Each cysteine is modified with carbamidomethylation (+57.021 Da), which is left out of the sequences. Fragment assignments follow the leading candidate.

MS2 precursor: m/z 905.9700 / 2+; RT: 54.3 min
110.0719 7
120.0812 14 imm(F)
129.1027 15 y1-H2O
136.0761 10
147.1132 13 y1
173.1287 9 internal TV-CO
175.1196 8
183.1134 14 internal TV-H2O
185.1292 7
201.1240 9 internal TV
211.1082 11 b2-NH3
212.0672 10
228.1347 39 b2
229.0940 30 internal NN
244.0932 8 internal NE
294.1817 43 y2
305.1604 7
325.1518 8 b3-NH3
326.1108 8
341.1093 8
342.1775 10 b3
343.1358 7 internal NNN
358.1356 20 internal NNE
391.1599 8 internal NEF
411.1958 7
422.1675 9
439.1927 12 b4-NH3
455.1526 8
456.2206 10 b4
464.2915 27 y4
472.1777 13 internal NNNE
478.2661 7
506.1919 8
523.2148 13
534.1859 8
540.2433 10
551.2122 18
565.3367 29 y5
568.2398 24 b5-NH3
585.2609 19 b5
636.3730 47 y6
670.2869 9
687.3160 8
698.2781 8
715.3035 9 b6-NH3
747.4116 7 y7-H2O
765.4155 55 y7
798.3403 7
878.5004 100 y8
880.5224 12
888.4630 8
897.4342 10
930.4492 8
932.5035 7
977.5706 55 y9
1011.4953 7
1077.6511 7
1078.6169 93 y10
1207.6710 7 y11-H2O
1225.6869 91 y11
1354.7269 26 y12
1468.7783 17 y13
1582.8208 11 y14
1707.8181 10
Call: LNNNEFTVLEATGIFK via the M+1 peak, probability 90%
Modified residues: none | Chemical formula: C82H128N20O26 | Theoretical neutral mass: 1808.9309 Da | Share of listed intensity explained: 78% | From protein: Slit homolog 2 protein (SLIT2, O94813) | Protein's organism: Homo sapiens | Precursor neutral mass: 1809.925 Da (M+1 peak)

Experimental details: This sample is of Homo sapiens origin. The digestion used trypsin. Fragmentation mode: HCD.